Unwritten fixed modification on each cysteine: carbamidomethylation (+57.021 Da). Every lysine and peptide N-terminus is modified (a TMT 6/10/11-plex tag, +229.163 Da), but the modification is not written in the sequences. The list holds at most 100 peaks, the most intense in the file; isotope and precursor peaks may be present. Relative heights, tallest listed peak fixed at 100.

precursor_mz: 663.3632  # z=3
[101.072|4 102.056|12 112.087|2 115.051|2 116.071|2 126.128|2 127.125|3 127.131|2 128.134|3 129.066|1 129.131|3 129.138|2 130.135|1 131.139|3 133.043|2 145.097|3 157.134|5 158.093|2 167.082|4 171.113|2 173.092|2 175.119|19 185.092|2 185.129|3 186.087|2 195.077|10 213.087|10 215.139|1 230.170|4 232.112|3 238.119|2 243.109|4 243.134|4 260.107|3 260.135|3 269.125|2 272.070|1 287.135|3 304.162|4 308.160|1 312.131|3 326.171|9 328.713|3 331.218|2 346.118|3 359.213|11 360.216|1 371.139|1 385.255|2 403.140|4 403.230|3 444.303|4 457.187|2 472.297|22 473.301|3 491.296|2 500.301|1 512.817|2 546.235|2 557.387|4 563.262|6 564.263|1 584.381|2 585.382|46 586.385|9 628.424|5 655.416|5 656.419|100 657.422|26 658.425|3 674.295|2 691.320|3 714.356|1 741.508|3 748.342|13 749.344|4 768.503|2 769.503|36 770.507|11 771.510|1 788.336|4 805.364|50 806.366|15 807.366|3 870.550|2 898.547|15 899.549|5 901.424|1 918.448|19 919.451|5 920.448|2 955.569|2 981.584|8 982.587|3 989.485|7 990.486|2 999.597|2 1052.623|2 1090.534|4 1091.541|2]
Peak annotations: y1 +R 175.12, y2 +E 304.16, y3 +V 403.23, y4 +C 563.26, y5 +Q 691.32, y6 +G 748.34, y7 +G 805.36, y8 +L 918.45, y9 +A 989.49, y10 +T 1090.53, b1 +E 359.21, b2 +L 472.30, b3 +L 585.38, b4 +A 656.42, b5 +L 769.50, b6 +E 898.55, b7 +T 999.60, y1-17 158.09, y2-17 287.14, y4-17 546.24, y5-17 674.30, y7-17 788.34, y8-17 901.42, b7-18 981.58, b8-18 1052.62, a1 331.22, a2 444.30, a3 557.39, a4 628.42, a5 741.51, a6 870.55, int(GG) 115.05, int(TA-28) 145.10, int(LA-28) 157.13, int(LG) 171.11, int(TA) 173.09, int(LA) 185.13, int(GQ) 186.09, int(LE-28) 215.14, int(CV-28) 232.11, int(GGQ) 243.11, int(LE) 243.13, int(CV) 260.11, int(GQC) 346.12, int(GGQC) 403.14, Imm-Q 101.07, Imm-E 102.06, Imm-R-17 112.09, Imm-C(cam) 133.04, intact tag 230.17, reporter 126.13, reporter 127.13, reporter 127.13, reporter 128.13, reporter 129.13, reporter 129.14, reporter 130.14, reporter 131.14, b1 M+1 360.22, b2 M+1 473.30, y4 M+1 564.26, b3 M+1 586.39, b4 M+1 657.42, b4 M+2 658.43, y6 M+1 749.34, b5 M+1 770.51, b5 M+2 771.51, y7 M+1 806.37, y7 M+2 807.37, b6 M+1 899.55, y8 M+1 919.45, y8 M+2 920.45, b7-18 M+1 982.59, y9 M+1 990.49, y10 M+1 1091.54
First choice: ELLALETALGGQCVER
Est. probability: 0.99
PTMs: only the fixed ones; Monoisotopic mass: 1987.0611 Da; Cleavages seen: 15 of 15; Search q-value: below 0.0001; Neutral mass: 1987.068 Da

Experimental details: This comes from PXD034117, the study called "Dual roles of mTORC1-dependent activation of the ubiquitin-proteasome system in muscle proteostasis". In terms of species, the sample is from Mus musculus. Experimental condition: material: skeletal muscle. Peptides were generated by digestion with trypsin. The experiment used Q Exactive HF as its mass spectrometer.